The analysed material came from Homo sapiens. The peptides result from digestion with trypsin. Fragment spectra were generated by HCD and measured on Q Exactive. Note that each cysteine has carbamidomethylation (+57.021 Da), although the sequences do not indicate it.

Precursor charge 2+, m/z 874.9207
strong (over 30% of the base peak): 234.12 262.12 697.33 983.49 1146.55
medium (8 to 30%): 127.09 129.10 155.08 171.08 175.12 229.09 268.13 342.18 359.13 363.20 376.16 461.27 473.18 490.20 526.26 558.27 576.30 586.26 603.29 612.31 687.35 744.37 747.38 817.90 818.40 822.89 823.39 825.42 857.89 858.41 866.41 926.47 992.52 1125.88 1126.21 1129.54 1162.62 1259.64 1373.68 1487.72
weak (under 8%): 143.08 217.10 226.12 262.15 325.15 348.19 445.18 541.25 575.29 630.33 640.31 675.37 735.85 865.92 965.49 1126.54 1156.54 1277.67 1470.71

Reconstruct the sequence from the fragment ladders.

Given a precursor m/z of 874.9207 and a charge of 2+, the neutral mass equals 1747.827 Da.

y ladder as read from the C-terminus, with water plus a proton (19.018) as the base:
y1 175.12: +156.10 = R
y2 262.15: +87.03 = S
y3 363.20: +101.05 = T
y4 526.26: +163.06 = Y
y5 640.31: +114.05 = N
y6 697.33: +57.02 = G
y7 825.42: +128.09 = K
y8 926.47: +101.05 = T
y9 983.49: +57.02 = G
y10 1146.55: +163.06 = Y
y11 1259.64: +113.09 = L/I
y12 1373.68: +114.04 = N
The whole peptide (MH+) lies 375.15 above the last y ion, matching unidentified residues

We read the b series from the N-terminus, starting from a proton (1.007):
b2 262.12: +261.11 = a gap that may be F + N (this step gives no order)
b3 376.16: +114.04 = N
b4 490.20: +114.04 = N
b5 603.29: +113.09 = L/I

From these steps alone: <261.11>NNLYGTKGNYTSR. Any L could be I.

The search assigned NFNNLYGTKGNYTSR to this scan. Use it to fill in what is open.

NF accounts for the 261.11 gap (calc. 261.111).
The peptide's calculated mass is 1747.828 Da.

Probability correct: 99%
Annotated peaks: y(1) at 175.12 | internal NN at 229.09 | a(2) at 234.12 | b(2) at 262.12 | y(2) at 262.15 | internal NNL at 342.18 | b(3)-NH3 at 359.13 | y(3) at 363.20 | b(3) at 376.16 | b(4)-NH3 at 473.18 | b(4) at 490.20 | y(4) at 526.26 | a(5) at 575.29 | b(5)-NH3 at 586.26 | b(5) at 603.29 | y(11)++ at 630.33 | y(5) at 640.31 | y(6) at 697.33 | y(13)-NH3++ at 735.85 | y(13)++ at 744.37 | y(14)++ at 817.90 | y(14)++ 13C at 818.40 | y(7) at 825.42 | prec-H2O++ at 865.92 | prec-NH3++ at 866.41 | y(8) at 926.47 | y(9)-H2O at 965.49 | y(9) at 983.49 | y(10)-NH3 at 1129.54 | y(10) at 1146.55 | y(11) at 1259.64 | y(12) at 1373.68 | y(13)-NH3 at 1470.71